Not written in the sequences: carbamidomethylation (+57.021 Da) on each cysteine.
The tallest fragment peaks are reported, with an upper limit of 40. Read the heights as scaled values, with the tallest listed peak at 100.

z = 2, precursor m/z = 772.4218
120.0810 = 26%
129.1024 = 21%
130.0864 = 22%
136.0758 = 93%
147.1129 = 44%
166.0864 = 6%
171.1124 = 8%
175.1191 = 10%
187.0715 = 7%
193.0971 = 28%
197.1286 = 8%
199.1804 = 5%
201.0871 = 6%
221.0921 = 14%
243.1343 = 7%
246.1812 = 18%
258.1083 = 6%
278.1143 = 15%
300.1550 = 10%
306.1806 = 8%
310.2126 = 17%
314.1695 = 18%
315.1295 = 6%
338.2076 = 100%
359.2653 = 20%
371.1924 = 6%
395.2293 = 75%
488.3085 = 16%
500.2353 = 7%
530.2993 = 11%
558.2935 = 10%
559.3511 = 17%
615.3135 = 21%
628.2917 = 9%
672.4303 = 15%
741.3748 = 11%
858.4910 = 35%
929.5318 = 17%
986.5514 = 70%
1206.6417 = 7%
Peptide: [Gln->pyro-Glu]-QLLGYGAGELAELVK
ID confidence: 0.99
Other possibilities: none close
PTMs: cyclisation to pyroglutamate on the N-terminus
Calculated mass: 1542.8294 Da
Mass error: -0.2 ppm
Intensity explained: 90%
Bonds covered: 11 of 14
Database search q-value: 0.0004
Observed mass: 1542.829 Da
Marked peaks: {"129.10": "y1-H2O", "130.09": "y1-NH3", "136.08": "immonium Y", "147.11": "y1", "171.11": "internal LG", "187.07": "internal GE", "193.10": "internal GY-CO", "197.13": "a2", "201.09": "internal AE", "221.09": "internal GY", "243.13": "internal EL", "246.18": "y2", "258.11": "internal AGE", "278.11": "internal GYG", "300.16": "internal GEL", "310.21": "a3", "314.17": "internal ELA", "315.13": "internal GAGE", "338.21": "b3", "359.27": "y3", "371.19": "internal AGEL", "395.23": "b4", "488.31": "y4", "530.30": "a5", "558.29": "b5", "559.35": "y5", "615.31": "b6", "672.43": "y6", "858.49": "y8", "929.53": "y9", "986.55": "y10", "1206.64": "y12"}

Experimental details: Species listed for the study: Spodoptera frugiperda and Trichoplusia ni. Digestion of the proteins employed trypsin. These are deconvoluted peaks, so an ion of higher charge, the precursor included, can appear at its 1+ m/z.